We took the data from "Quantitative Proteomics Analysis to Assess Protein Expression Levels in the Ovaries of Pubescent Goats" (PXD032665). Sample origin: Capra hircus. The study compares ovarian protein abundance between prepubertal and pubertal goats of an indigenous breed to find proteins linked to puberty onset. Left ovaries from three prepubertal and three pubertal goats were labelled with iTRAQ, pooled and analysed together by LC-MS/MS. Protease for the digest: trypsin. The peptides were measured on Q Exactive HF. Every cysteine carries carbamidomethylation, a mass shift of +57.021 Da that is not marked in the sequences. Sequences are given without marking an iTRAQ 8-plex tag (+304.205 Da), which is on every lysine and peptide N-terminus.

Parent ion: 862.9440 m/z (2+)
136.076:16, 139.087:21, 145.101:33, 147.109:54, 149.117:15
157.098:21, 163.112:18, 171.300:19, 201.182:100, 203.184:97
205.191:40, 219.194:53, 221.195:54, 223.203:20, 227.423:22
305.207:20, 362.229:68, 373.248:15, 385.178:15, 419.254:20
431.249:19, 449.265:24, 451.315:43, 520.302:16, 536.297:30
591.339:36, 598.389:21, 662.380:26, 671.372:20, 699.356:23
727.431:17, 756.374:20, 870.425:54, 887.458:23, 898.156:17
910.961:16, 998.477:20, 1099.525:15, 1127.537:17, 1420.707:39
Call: GSSYGNQEFK
ID confidence: 90%
Close rivals: nothing close
Modified residues: only the fixed ones; Error: -14.8 ppm; Backbone bonds with an ion: 9 of 9; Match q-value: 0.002; Organism: Capra hircus; Neutral mass: 1723.873 Da
Peak assignments: 136.076 is imm. Y; 362.229 is b1; 431.249 is b2-H2O; 449.265 is b2; 451.315 is y1; 536.297 is b3; 598.389 is y2; 699.356 is b4; 727.431 is y3; 756.374 is b5; 870.425 is b6; 998.477 is b7; 1099.525 is a8; 1127.537 is b8